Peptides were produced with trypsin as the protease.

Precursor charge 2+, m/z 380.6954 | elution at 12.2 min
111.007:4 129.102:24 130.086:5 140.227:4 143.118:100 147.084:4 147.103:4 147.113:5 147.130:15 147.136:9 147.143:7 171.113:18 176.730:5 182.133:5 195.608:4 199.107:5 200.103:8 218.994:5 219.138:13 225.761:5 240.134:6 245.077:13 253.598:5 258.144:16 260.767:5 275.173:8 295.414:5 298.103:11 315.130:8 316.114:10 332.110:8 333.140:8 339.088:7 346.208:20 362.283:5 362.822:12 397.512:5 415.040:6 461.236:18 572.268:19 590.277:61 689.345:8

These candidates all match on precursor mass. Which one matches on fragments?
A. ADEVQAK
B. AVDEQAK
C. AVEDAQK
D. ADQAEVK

C
Matched b and y fragment ions: 4 for A, 5 for B, 7 for C and 3 for D.

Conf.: 99%
Assigned peaks:
- a(2), 143.118
- y(5), 590.277
- y(1)-H2O, 129.102
- y(3), 346.208
- y(5)-H2O, 572.268
- b(2), 171.113
- y(4), 461.236
- y(2)-NH3, 258.144
- int ED, 245.077
- int EDA-H2O, 298.103
- int EDA, 316.114
- y(6), 689.345
- int DAQ, 315.130
- int AQ, 200.103
- y(2), 275.173
- y(1), 147.113
- y(1)-NH3, 130.086